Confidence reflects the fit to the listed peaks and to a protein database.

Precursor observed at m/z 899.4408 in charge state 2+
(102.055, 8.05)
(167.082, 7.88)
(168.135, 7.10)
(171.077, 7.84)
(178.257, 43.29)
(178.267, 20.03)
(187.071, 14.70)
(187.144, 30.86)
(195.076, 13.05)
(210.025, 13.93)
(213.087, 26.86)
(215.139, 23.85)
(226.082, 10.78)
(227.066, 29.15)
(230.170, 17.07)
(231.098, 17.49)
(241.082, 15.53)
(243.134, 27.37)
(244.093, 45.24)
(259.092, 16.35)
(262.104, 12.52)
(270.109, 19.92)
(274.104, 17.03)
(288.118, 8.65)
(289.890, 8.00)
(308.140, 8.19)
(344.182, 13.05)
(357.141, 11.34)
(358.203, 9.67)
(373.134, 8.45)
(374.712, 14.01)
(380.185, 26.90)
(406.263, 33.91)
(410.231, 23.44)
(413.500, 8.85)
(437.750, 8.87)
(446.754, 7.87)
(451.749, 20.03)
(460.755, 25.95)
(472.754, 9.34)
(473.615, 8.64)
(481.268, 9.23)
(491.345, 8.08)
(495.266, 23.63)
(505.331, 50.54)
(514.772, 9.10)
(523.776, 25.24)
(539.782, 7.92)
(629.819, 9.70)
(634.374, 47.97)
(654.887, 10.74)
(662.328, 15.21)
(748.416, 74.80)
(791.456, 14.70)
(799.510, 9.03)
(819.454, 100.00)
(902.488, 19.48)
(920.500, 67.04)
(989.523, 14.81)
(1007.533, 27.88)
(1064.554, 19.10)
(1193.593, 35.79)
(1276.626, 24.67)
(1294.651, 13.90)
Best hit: [TMTpro]-TVENATSGETLEEN
Estimated confidence: 99%
Not ruled out: nothing close
PTMs: a TMTpro tag on the N-terminus | Chemical formula: C67[13C]7H121N17[15N]2O32 | Share of listed intensity explained: 63% | Species: Mus musculus | Stretches of unproven order: L11-E12, E13-N14
Explained peaks:
y2+	262.104
b1+	406.263
b2+	505.331
b3+	634.374
b4+	748.416
b5+	819.454
b6+	920.500
b7+	1007.533
b8+	1064.554
b9+	1193.593
b10+	1294.651
y2-H2O+	244.093
y3-H2O+	373.134
b6-H2O+	902.488
b7-H2O+	989.523
b10-H2O+	1276.626
a5+	791.456
internal-GE	187.071
internal-TL-CO	187.144
internal-ET-H2O	213.087
internal-TL	215.139
internal-ET	231.098
internal-EE-H2O	241.082
internal-LE	243.134
internal-EE	259.092
internal-GET-H2O	270.109
internal-SGE	274.104
internal-GET	288.118
internal-ETL	344.182
imm(E)	102.055

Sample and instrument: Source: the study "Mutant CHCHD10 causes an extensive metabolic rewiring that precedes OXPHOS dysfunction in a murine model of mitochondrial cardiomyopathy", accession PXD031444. The analysed material came from Mus musculus. Recorded for this sample: material: heart. Digestion of the proteins employed trypsin. Mass spectrometer Orbitrap Fusion Lumos, fragmentation HCD.